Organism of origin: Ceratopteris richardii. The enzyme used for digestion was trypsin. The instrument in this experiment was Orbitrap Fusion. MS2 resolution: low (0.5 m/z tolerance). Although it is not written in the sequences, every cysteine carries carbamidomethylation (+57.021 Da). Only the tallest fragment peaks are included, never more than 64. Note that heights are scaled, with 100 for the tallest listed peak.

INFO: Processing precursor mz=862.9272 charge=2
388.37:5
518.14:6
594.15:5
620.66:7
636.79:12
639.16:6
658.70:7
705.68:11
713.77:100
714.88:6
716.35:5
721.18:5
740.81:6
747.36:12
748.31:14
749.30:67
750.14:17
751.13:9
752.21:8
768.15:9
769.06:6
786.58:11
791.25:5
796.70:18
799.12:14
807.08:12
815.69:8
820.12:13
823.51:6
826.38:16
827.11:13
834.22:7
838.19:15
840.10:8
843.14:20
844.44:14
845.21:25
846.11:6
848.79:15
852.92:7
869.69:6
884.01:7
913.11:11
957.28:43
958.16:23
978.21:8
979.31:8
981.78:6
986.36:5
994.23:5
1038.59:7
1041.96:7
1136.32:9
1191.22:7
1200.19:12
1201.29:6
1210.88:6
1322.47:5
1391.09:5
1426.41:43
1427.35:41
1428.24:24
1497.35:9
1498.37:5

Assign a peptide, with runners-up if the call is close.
{"VQAPENEPLTQDQQK": "99%"}

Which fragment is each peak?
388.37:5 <unassigned>
518.14:6 <y4>
594.15:5 <unassigned>
620.66:7 <unassigned>
636.79:12 <unassigned>
639.16:6 <b6>
658.70:7 <unassigned>
705.68:11 <unassigned>
713.77:100 <y12 2+>
714.88:6 <unassigned>
716.35:5 <unassigned>
721.18:5 <unassigned>
740.81:6 <unassigned>
747.36:12 <y6>
748.31:14 <unassigned>
749.30:67 <y13 2+>
750.14:17 <unassigned>
751.13:9 <unassigned>
752.21:8 <unassigned>
768.15:9 <b7>
769.06:6 <b7 iso1>
786.58:11 <unassigned>
791.25:5 <unassigned>
796.70:18 <unassigned>
799.12:14 <unassigned>
807.08:12 <unassigned>
815.69:8 <unassigned>
820.12:13 <unassigned>
823.51:6 <unassigned>
826.38:16 <unassigned>
827.11:13 <unassigned>
834.22:7 <unassigned>
838.19:15 <unassigned>
840.10:8 <unassigned>
843.14:20 <y7-NH3>
844.44:14 <unassigned>
845.21:25 <unassigned>
846.11:6 <unassigned>
848.79:15 <unassigned>
852.92:7 <unassigned>
869.69:6 <unassigned>
884.01:7 <unassigned>
913.11:11 <unassigned>
957.28:43 <y8>
958.16:23 <y8 iso1>
978.21:8 <b9>
979.31:8 <unassigned>
981.78:6 <unassigned>
986.36:5 <unassigned>
994.23:5 <unassigned>
1038.59:7 <unassigned>
1041.96:7 <unassigned>
1136.32:9 <unassigned>
1191.22:7 <unassigned>
1200.19:12 <y10>
1201.29:6 <y10 iso1>
1210.88:6 <unassigned>
1322.47:5 <b12>
1391.09:5 <unassigned>
1426.41:43 <y12>
1427.35:41 <y12 iso1>
1428.24:24 <unassigned>
1497.35:9 <y13>
1498.37:5 <y13 iso1>

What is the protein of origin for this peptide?
Uncharacterized protein (KP509_34G055000, A0A8T2QK62), residues 1057 to 1071.

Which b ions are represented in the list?
b6, b7, b9 and b12.

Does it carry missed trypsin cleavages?
Missed sites: 0.

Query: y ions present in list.
y4, y6, y8, y10, y12 and y13.